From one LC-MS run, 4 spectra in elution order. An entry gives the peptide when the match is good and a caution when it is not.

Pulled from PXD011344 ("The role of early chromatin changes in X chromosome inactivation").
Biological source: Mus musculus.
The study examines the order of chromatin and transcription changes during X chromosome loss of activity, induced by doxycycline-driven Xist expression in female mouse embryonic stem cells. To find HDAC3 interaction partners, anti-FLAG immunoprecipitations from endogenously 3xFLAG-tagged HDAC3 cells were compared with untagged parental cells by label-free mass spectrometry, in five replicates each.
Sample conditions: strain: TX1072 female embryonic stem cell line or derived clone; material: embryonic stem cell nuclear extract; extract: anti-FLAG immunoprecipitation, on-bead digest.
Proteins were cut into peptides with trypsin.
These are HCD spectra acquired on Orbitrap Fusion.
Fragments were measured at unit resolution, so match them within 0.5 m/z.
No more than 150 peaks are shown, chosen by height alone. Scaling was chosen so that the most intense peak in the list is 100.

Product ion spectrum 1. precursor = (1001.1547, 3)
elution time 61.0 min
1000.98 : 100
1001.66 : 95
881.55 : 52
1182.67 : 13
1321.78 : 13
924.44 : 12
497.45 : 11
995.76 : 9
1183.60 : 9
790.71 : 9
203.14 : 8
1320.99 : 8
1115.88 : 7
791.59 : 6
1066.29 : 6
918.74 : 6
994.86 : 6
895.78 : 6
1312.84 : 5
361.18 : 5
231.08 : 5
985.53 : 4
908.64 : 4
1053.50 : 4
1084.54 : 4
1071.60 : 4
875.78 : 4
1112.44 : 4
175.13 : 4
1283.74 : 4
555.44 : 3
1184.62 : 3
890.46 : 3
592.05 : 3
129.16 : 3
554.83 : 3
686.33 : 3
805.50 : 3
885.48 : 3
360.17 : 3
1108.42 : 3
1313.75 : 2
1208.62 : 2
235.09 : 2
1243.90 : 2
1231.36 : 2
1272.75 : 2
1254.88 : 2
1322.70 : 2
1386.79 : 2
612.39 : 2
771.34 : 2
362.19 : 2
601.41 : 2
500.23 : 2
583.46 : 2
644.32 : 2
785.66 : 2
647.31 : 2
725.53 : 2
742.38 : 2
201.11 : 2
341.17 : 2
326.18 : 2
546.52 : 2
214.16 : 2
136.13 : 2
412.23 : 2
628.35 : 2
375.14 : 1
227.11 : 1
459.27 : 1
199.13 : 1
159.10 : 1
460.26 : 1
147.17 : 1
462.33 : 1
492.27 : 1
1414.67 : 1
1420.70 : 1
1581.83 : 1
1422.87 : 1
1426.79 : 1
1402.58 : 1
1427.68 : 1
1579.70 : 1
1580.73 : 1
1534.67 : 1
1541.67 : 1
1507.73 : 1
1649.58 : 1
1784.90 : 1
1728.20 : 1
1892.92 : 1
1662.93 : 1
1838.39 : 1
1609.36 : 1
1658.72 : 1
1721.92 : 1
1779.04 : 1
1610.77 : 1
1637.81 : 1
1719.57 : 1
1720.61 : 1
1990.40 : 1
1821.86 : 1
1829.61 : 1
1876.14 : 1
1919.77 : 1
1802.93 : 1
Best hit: MVEPENAVTITPLRPEDDYSPREWR as its M+1 isotope (prob. 0.85)
Calculated monoisotopic mass: 2999.4447 Da; Backbone bonds with an ion: 12 of 24
Labelled peaks: 881.55 -> y22^3+, 924.44 -> y23^3+, 497.45 -> y7^2+, 995.76 -> b18-H2O^2+, 203.14 -> a2, 1115.88 -> y18^2+, 1066.29 -> y17^2+, 994.86 -> precursor-H2O^3+, 361.18 -> y2, 231.08 -> b2, 908.64 -> y14^2+, 1084.54 -> b10, 175.13 -> y1, 554.83 -> y8^2+, 360.17 -> b3, 1108.42 -> y8, 1272.75 -> y21^2+, 612.39 -> y9^2+, 771.34 -> b7, 136.13 -> imm(Y), 628.35 -> y4-H2O, 159.10 -> imm(W), 1892.92 -> b17

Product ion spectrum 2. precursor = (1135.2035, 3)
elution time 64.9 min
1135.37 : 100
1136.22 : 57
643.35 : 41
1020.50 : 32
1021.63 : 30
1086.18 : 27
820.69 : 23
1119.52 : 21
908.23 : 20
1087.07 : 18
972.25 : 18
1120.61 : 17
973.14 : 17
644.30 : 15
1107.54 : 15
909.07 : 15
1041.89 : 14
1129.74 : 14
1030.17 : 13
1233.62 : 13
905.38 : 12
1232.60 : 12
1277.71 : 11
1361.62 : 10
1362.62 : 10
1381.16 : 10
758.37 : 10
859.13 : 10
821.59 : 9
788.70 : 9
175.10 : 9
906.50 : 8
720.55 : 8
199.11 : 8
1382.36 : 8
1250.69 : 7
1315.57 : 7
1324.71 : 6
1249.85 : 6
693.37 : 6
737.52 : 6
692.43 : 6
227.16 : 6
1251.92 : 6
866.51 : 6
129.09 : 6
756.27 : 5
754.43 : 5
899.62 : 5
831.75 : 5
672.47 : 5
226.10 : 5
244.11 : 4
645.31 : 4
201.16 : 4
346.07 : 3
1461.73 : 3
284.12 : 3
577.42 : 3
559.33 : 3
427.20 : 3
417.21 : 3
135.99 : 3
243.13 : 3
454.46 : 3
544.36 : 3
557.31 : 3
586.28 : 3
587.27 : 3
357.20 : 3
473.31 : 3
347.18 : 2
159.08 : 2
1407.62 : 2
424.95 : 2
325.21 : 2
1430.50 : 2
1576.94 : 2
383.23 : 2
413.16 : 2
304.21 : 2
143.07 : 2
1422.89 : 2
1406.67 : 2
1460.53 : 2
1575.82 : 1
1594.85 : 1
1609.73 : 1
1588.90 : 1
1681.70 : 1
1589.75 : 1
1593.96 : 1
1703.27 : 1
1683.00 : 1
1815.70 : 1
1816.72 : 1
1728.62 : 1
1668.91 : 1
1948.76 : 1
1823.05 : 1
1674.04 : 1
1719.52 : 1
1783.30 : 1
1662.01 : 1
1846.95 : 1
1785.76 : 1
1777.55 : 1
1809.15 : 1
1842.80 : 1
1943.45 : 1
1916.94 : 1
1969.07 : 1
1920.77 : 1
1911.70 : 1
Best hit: LLPERKEVEETDEMDQVELVDFDPNQER as its M+1 isotope (prob. 0.60) / LLPERKEVEETDEMDQ[+0.9840]VELVDFDPNQER (prob. 0.20)
Labelled peaks, taking the likeliest candidate: 643.35 -> y5, 1020.50 -> y8, 1086.18 -> b18^2+, 1119.52 -> y9, 908.23 -> b15^2+, 972.25 -> b16^2+, 1120.61 -> y9 isotope, 644.30 -> y5 isotope, 905.38 -> y7, 1232.60 -> y10, 1361.62 -> y11, 1362.62 -> y11 isotope, 758.37 -> y6, 175.10 -> y1, 906.50 -> y7 isotope, 720.55 -> b12^2+, 199.11 -> a2, 1324.71 -> b11, 1249.85 -> b21^2+, 737.52 -> b6, 227.16 -> b2, 866.51 -> b7, 304.21 -> y2

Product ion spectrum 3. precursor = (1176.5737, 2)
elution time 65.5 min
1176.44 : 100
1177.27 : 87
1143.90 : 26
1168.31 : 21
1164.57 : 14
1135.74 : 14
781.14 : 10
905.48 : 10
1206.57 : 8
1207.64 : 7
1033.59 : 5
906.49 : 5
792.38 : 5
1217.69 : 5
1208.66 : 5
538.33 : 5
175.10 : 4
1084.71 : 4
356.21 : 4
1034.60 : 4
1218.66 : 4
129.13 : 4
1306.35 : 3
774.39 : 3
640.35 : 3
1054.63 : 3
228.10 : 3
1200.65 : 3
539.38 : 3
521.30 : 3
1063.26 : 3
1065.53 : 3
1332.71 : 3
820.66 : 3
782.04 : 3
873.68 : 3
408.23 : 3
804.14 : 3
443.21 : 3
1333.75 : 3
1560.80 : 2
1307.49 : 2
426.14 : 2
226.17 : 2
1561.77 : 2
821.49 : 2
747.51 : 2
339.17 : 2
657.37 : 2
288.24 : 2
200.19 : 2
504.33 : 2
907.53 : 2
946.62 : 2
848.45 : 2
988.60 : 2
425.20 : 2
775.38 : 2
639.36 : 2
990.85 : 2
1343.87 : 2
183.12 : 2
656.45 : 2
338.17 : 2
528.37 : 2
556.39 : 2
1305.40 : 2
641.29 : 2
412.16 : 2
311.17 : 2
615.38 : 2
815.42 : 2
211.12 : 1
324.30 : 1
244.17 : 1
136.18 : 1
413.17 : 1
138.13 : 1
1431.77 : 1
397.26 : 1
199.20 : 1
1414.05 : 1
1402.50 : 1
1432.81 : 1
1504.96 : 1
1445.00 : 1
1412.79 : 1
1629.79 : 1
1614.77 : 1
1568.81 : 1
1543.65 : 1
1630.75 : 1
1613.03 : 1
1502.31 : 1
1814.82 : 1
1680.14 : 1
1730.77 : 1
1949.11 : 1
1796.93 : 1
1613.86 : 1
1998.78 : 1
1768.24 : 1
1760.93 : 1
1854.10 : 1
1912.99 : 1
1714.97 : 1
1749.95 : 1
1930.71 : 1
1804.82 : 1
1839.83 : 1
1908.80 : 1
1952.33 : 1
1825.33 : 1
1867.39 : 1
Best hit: QVQSLTC[+31.9898]EVDALKGTNESLER (prob. 0.90)
Calculated monoisotopic mass: 2351.1275 Da; Backbone bonds with an ion: 16 of 20
Labelled peaks: 781.14 -> y14^2+, 905.48 -> y8, 1206.57 -> b11, 1207.64 -> b11 isotope, 1033.59 -> y9, 906.49 -> y8 isotope, 792.38 -> b7, 1217.69 -> y11, 538.33 -> b5-H2O, 175.10 -> y1, 356.21 -> b3, 1034.60 -> y9 isotope, 1218.66 -> y11 isotope, 774.39 -> b7-H2O, 640.35 -> b6-NH3, 228.10 -> b2, 1200.65 -> y11-NH3, 1063.26 -> y19^2+, 1332.71 -> y12, 443.21 -> b4, 1333.75 -> y12 isotope, 1560.80 -> y14, 426.14 -> b4-NH3, 1561.77 -> y14 isotope, 747.51 -> y6, 339.17 -> b3-NH3, 657.37 -> b6, 200.19 -> a2, 504.33 -> y4, 946.62 -> y17-H2O^2+, 848.45 -> y7, 425.20 -> b4-H2O, 639.36 -> b6-H2O, 338.17 -> b3-H2O, 528.37 -> a5, 556.39 -> b5, 641.29 -> b6-NH3 isotope, 615.38 -> y5-H2O, 211.12 -> b2-NH3, 1431.77 -> y13, 1432.81 -> y13 isotope, 1504.96 -> b14

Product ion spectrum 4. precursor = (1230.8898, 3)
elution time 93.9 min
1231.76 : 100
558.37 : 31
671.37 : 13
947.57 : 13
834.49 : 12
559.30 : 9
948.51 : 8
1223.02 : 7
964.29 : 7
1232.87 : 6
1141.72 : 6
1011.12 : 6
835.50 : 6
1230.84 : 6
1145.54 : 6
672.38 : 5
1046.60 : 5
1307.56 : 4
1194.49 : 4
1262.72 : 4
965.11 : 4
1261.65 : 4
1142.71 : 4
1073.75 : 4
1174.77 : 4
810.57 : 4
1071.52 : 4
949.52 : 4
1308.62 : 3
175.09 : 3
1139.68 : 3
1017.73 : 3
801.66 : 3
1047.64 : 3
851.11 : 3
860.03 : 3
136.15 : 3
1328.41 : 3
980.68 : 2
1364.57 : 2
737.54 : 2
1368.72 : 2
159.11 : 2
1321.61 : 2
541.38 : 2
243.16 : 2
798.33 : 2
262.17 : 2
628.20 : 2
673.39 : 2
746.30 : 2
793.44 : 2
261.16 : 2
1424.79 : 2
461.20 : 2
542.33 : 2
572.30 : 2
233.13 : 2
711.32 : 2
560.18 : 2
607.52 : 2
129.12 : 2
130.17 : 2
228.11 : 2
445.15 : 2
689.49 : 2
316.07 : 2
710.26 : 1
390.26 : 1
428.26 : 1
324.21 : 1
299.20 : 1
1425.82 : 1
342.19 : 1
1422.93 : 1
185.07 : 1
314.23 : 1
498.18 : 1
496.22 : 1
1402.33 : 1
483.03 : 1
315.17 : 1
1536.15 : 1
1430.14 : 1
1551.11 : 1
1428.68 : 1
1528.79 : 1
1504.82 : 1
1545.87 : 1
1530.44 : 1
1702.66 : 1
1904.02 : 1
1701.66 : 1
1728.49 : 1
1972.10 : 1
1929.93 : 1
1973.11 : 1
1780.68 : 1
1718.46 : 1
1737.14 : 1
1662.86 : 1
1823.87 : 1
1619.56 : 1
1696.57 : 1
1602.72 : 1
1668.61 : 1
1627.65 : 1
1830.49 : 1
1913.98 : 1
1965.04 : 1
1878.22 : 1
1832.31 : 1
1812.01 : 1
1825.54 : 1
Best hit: QGMSHGELSSEAYNQVWEECYSQVLYLPAQSR as its M+1 isotope (prob. 0.45) / QGMSHGELSSEAYNQ[+0.9840]VWEECYSQVLYLPAQSR (prob. 0.20) / QGMSHGELSSEAYN[+0.9840]QVWEECYSQVLYLPAQSR (prob. 0.05)
Labelled peaks, taking the likeliest candidate: 558.37 -> y5, 671.37 -> y6, 947.57 -> y8, 834.49 -> y7, 559.30 -> y5 isotope, 948.51 -> y8 isotope, 835.50 -> y7 isotope, 672.38 -> y6 isotope, 1046.60 -> y9, 1261.65 -> y11, 1174.77 -> y10, 810.57 -> b15^2+, 175.09 -> y1, 1017.73 -> b18^2+, 1047.64 -> y9 isotope, 851.11 -> b16-H2O^2+, 860.03 -> b16^2+, 136.15 -> imm(Y), 159.11 -> imm(W), 262.17 -> y2, 746.30 -> b14^2+, 1424.79 -> y12, 461.20 -> y4, 572.30 -> b11^2+, 689.49 -> b13^2+, 710.26 -> b7-NH3, 390.26 -> y3, 299.20 -> b3-H2O, 1425.82 -> y12 isotope, 1428.68 -> b25^2+